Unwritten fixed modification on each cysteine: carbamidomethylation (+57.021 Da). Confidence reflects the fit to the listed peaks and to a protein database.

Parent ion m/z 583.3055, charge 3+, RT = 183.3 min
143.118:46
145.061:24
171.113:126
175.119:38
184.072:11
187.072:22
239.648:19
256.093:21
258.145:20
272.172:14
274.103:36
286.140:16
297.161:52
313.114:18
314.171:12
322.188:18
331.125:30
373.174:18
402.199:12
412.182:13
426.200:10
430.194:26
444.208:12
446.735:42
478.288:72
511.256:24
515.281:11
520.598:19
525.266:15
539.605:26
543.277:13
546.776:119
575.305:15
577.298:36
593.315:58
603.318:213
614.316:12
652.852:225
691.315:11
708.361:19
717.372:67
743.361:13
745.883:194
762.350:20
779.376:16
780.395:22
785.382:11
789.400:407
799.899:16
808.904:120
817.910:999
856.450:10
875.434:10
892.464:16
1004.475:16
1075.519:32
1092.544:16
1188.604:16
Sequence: no peptide assigned
Measured neutral mass: 1746.895 Da

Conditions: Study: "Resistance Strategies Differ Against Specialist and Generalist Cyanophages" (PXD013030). Conditions of this sample: organism: Synechococcus; treatment: cyanophage infection. Digestion was done with trypsin. Run on Q Exactive, fragmented with HCD.